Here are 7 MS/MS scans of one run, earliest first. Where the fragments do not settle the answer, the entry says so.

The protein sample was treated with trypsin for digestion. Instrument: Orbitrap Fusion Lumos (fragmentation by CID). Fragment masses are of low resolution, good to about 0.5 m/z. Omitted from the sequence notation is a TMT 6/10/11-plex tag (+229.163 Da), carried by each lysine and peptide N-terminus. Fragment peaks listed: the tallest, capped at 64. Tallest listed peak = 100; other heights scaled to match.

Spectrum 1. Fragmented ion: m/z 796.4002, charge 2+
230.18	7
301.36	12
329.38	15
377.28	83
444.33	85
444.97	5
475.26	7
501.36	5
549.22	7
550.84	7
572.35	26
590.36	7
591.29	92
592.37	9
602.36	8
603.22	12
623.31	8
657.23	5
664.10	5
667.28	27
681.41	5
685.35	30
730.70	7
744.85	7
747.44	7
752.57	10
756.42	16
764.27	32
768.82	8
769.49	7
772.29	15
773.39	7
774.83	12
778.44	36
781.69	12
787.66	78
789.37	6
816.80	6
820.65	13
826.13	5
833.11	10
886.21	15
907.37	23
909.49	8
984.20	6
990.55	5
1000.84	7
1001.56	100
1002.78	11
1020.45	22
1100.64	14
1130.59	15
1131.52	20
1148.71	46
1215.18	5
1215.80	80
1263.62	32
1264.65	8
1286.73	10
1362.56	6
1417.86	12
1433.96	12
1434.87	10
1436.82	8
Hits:
#1 VDQLSNDVN[+0.9840]AMR, confident, 99%
Stretches of unproven order: N6-D7
Annotated peaks: 301.36 is a1, 329.38 is b1, 377.28 is y3, 444.33 is b2, 475.26 is y4-NH3, 572.35 is b3, 591.29 is y5, 592.37 is y5 iso1, 623.31 is y11-H2O 2+, 667.28 is b4-H2O, 685.35 is b4, 772.29 is b5, 773.39 is b5 iso1, 787.66 is prec-H2O 2+, 820.65 is y7, 907.37 is y8, 1001.56 is b7, 1020.45 is y9, 1100.64 is b8, 1130.59 is y10-H2O, 1131.52 is y10-NH3, 1148.71 is y10, 1215.80 is b9, 1263.62 is y11, 1264.65 is y11 iso1, 1286.73 is b10, 1417.86 is b11

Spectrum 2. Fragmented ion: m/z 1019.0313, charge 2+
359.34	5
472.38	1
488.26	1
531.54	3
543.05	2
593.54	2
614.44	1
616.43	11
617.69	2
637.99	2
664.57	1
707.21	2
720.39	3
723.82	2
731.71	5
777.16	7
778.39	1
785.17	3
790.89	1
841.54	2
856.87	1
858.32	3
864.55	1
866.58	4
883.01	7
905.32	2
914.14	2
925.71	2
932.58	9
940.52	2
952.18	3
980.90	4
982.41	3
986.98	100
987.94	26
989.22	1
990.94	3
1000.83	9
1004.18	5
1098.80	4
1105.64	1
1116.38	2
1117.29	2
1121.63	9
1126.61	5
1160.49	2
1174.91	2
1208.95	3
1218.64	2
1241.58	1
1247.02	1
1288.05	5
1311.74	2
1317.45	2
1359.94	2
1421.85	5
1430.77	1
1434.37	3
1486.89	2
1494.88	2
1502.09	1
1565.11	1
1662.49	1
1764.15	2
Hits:
#1 ELAASGVM[+15.9949]LTSDENVVR selected as M+1, confident, 99%
Stretches of unproven order: L2-D12, E13-R17
Annotated peaks: 359.34 is b1, 616.43 is y5

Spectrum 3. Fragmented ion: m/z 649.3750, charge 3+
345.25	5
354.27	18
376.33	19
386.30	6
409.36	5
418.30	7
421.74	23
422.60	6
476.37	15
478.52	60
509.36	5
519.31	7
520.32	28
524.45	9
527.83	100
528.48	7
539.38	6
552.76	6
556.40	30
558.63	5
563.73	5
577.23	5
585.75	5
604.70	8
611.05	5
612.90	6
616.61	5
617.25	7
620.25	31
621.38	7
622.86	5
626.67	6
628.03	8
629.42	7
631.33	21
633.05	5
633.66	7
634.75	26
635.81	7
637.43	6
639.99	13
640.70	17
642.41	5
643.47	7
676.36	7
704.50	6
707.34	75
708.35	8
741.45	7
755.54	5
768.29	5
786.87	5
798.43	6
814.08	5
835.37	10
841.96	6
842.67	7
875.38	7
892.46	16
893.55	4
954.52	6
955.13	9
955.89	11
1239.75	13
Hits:
#1 N[+0.9840]GALNAAIVGQPAYK, fairly confident, 85%
#2 NGALN[+0.9840]AAIVGQPAYK, doubtful, 10%
The doubt is over which residue is modified.
Stretches of unproven order: G2-A7, P12-A13
Annotated peaks, assuming the first: 345.25 is b1, 354.27 is y4 2+, 376.33 is y1, 421.74 is b7 2+, 478.52 is b8 2+, 527.83 is b9 2+, 539.38 is y2, 552.76 is y8 2+, 556.40 is b10 2+, 620.25 is b11 2+, 704.50 is b13 2+, 707.34 is y4, 708.35 is y4 iso1, 835.37 is y5, 892.46 is y6, 893.55 is y6 iso1, 1239.75 is b11

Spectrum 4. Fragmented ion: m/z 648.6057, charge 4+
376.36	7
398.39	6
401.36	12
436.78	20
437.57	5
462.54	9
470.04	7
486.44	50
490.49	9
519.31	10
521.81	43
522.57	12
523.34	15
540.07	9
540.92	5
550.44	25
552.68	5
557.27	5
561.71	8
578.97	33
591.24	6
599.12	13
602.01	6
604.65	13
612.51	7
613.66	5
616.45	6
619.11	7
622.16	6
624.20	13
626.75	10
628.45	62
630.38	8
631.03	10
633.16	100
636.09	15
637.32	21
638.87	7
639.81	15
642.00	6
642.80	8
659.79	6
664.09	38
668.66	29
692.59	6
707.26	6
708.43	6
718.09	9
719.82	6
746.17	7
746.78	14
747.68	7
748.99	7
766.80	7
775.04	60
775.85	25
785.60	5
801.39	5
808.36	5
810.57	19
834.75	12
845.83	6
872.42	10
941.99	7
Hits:
#1 SLATAAGAVAGGVAGQGVQSAM[+15.9949]NK selected as M+1, confident, 99%
Stretches of unproven order: S1-A8, G15-V18, Q19-S20
Annotated peaks: 376.36 is y1, 462.54 is y6 2+, 486.44 is b9 2+, 490.49 is y2, 521.81 is b10 2+, 578.97 is b12 2+, 628.45 is b13 2+, 633.16 is y10 2+, 637.32 is y3, 664.09 is b14 2+, 708.43 is y4, 718.09 is y12 2+, 746.78 is y13 2+, 775.04 is y14 2+, 810.57 is y15 2+, 834.75 is b18 2+, 872.42 is b8

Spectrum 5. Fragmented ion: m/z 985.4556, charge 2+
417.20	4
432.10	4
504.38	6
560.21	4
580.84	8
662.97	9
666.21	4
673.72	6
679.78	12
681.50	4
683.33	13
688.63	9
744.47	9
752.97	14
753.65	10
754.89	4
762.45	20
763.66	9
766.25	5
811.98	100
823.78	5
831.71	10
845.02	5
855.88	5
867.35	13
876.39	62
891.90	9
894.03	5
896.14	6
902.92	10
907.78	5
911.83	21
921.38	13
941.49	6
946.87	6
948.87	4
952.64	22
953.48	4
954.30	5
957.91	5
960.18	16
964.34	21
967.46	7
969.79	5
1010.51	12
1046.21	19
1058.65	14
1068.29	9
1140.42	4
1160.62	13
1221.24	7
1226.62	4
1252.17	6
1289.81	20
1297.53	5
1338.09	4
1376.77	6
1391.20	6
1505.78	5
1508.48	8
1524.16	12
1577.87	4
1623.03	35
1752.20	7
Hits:
#1 SQDLASQ[+0.9840]AEESFVEAE, confident, 98%
Stretches of unproven order: S1-L4, A8-E9, F12-V13, A15-E16
Annotated peaks: 673.72 is b4, 681.50 is y6, 744.47 is b5, 831.71 is b6, 1010.51 is y9, 1160.62 is b9, 1226.62 is y11, 1289.81 is b10, 1297.53 is y12, 1376.77 is b11, 1505.78 is b12-H2O, 1623.03 is b13, 1752.20 is b14

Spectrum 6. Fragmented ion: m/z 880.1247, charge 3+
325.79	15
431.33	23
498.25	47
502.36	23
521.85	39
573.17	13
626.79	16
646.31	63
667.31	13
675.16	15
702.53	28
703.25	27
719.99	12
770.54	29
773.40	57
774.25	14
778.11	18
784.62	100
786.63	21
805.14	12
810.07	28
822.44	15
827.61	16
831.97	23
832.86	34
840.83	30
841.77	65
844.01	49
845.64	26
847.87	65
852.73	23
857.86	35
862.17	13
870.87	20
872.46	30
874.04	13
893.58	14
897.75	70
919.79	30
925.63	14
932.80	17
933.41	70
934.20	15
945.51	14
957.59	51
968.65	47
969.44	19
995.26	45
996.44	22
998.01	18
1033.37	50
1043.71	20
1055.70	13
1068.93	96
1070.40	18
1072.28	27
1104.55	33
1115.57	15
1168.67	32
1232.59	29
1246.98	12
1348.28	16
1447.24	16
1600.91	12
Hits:
#1 NADHAEQPVVN[+0.9840]YLLAAEAAQQR, leaning, 65%
#2 N[+0.9840]ADHAEQPVVNYLLAAEAAQQR, doubtful, 10%
#3 NADHAEQPVVNYLLAAEAAQQR selected as M+1, doubtful, 10%
The 1 Da shift has two readings: isotope or deamidation.
Annotated peaks, assuming the first: 431.33 is y3, 498.25 is b7 2+, 502.36 is y4 or a3, 573.17 is y5, 667.31 is b4, 675.16 is y12 2+, 703.25 is b11 2+, 773.40 is y7, 774.25 is y7 iso1, 784.62 is b12 2+, 822.44 is y15 2+, 841.77 is b13 2+, 874.04 is prec-H2O 3+, 897.75 is b14 2+, 933.41 is b15 2+, 957.59 is y9, 968.65 is b16 2+, 995.26 is b7, 996.44 is b7 iso1, 1033.37 is b17 2+, 1068.93 is b18 2+, 1070.40 is y10, 1104.55 is b19 2+, 1168.67 is b20 2+, 1232.59 is b21 2+

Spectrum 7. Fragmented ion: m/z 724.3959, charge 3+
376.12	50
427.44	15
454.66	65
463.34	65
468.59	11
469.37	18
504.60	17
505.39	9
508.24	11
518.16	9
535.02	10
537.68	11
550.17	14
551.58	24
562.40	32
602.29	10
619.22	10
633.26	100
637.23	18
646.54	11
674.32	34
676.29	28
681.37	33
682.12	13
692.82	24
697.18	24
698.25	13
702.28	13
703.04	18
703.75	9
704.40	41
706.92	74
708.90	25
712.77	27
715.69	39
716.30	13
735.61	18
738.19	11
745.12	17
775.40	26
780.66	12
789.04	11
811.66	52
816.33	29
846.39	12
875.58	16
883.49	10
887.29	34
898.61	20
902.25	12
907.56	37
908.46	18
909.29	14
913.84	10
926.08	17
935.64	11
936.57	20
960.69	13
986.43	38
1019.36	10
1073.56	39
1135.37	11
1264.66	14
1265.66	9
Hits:
#1 LM[+15.9949]GGGAGFAQQPLFSSK selected as M+1, tentative, 40%
#2 LM[+15.9949]GGGAGFAQQ[+0.9840]PLFSSK, doubtful, 30%
#3 LM[+15.9949]GGGAGFAQ[+0.9840]QPLFSSK, doubtful, 25%
The 1 Da shift has two readings: isotope or deamidation.
Annotated peaks, assuming the first: 376.12 is y1, 463.34 is y2, 504.60 is b9 2+, 550.17 is y3, 907.56 is y6, 908.46 is y6 iso1, 936.57 is b8